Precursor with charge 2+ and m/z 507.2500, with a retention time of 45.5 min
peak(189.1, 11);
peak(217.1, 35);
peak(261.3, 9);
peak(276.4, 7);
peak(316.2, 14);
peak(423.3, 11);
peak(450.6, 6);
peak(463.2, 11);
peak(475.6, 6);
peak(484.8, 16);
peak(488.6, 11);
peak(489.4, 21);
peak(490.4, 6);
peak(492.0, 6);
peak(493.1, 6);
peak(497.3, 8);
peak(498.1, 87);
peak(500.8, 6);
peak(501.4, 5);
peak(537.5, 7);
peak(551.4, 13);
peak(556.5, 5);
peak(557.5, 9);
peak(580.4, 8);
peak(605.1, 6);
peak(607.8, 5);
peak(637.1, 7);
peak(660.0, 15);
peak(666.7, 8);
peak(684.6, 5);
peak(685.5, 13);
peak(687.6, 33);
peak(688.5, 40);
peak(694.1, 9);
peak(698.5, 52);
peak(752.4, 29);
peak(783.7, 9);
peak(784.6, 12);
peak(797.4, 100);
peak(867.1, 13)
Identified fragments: y3 +FEK (423.3) | y4 +Q (551.4) | y5 +F (698.5) | y6 +V (797.4) | b2 +SE (217.1) | b3 +V (316.2) | b4 +F (463.2) | a2 (189.1) | precursor-H2O++ (498.1)
First choice: SEVFQFEK
Estimated probability: 99%
Lower-ranked matches: none in contention
Modified residues: none | Monoisotopic mass: 1012.4866 Da | Error: -1.1 ppm | Intensity explained: 49% | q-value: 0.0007 | Neutral mass: 1012.485 Da | Order not shown by the fragments: S1-E2, F6-K8

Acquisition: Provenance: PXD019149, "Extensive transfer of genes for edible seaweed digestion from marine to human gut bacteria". The analysed material came from Bacteroides thetaiotaomicron. Recorded for this sample: strain: 3731. Proteins were proteolysed with trypsin. Fragment spectra were generated by CID and measured on LTQ Orbitrap Classic. Fragment m/z values are accurate only to about 0.5.